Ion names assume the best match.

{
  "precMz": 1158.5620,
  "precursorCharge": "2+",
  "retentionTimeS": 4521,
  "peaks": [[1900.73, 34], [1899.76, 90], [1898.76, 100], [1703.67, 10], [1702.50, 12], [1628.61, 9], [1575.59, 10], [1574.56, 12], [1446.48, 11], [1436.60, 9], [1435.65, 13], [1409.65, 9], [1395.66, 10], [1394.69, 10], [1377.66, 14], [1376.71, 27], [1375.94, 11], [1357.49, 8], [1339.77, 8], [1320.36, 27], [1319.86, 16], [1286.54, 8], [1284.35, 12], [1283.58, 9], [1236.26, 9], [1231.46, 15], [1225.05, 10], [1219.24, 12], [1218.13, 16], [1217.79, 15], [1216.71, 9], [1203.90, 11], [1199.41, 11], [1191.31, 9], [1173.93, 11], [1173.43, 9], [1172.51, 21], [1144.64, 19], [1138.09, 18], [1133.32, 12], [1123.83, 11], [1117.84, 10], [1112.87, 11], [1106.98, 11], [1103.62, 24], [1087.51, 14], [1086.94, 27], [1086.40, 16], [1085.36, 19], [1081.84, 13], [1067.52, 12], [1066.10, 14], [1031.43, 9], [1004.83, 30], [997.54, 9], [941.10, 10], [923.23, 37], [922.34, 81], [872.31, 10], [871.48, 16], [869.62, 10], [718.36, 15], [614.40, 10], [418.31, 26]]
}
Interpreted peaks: 922.34 is y_7, 1085.36 is y_8 +Y, 1172.51 is y_9 +S, 1574.56 is y_12 +EC[+57.0215]L, 1898.76 is y_15 +PVQ, 418.31 is b_1 +[+304.2071]-L, 614.40 is b_3 +PV, 871.48 is b_5 +QE, 1031.43 is b_6 +C[+57.0215], 1144.64 is b_7 +L, 1394.69 is b_9 +SY, 1376.71 is b_9-H2O, 872.31 is b_5 13C, 923.23 is y_7 13C, 1086.40 is y_8 13C, 1173.43 is y_9 13C, 1395.66 is b_9 13C, 1575.59 is y_12 13C, 1899.76 is y_15 13C
Rank 1: [+304.2071]-LPVQEC[+57.0215]LSYPTC[+57.0215]TQC[+57.0215]R
Match confidence: firm
Lower-ranked matches: none close
PTMs: a TMTpro tag on the N-terminus, carbamidomethylation on C6, carbamidomethylation on C12 and carbamidomethylation on C15
Formula: C91[13C]7H159N25[15N]2O31S3
Error: +2.7 ppm
Share of listed intensity explained: 47%
Cleavages seen: 8 of 15
From protein: Plexin-B2 (PLXNB2, F7E8S5)
Taxon: Macaca mulatta
Observed mass: 2315.109 Da
Residues whose order the peaks leave open: P2-V3, P10-R16

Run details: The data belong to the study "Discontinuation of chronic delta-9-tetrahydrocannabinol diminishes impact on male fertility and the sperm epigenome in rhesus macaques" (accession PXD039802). The biological source of the sample is Macaca mulatta. Sample conditions: run type: fraction series; material: seminal fluid; mixed conditions: pre-THC, moderate THC, heavy THC and post-discontinuation samples plus pooled reference. Proteins were cut into peptides with trypsin. Data were collected on Orbitrap Fusion. Low-resolution MS/MS; allow 0.5 m/z on fragment masses.